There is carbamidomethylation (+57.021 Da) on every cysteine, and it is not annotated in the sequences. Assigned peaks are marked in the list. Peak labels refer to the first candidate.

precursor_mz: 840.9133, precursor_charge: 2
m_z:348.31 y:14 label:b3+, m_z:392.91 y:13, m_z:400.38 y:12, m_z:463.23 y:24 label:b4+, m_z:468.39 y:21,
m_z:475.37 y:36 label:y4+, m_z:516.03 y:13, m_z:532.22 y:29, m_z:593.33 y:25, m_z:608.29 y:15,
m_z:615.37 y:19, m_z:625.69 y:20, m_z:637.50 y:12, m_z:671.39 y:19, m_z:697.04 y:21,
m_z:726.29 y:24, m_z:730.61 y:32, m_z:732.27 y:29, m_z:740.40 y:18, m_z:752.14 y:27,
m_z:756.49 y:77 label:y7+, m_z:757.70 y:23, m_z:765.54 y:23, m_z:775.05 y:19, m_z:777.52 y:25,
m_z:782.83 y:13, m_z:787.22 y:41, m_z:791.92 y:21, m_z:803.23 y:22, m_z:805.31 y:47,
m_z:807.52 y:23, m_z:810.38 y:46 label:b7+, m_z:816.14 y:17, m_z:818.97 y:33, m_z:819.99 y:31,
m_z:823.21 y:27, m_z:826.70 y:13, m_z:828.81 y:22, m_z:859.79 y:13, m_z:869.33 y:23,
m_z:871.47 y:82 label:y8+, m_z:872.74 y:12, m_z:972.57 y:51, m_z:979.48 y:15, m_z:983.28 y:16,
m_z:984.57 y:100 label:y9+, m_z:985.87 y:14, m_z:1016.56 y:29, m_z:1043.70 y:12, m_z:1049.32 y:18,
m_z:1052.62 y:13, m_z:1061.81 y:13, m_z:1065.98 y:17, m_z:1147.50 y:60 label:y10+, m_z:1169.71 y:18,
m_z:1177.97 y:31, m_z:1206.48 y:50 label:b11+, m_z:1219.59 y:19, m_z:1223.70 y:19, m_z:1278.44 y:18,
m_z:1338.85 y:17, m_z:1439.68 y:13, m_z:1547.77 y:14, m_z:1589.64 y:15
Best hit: FEADAYIDPAIAQEK [almost certain]
Error: +4.6 ppm | Intensity explained: 30% | Bonds covered: 7 of 14 | Source protein: Stress-induced protein sti1, putative (Tb05.26K5.210, Q57ZX0) | Residues: 351-365 | Order not shown by the fragments: F1-A3, P9-I11, A12-K15

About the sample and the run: Biological source: Trypanosoma brucei. The study examines whether the Trypanosoma brucei zinc-finger protein UMSBP2 acts as a chromatin remodeler. Proteins binding UMSBP2 were captured from cell lysate on an affinity column carrying UMSBP2, eluted with high salt, separated by SDS-PAGE, and gel bands were identified by LC-MS/MS. Sample conditions: material: cell lysate; treatment: affinity pull-down with TbUMSBP2 bait; extract: high-salt eluate, SDS-PAGE gel band, tryptic digest. enzyme=trypsin. Precursors were fragmented using CID; instrument: LTQ Orbitrap. The fragment scans are low resolution (about ±0.5 m/z).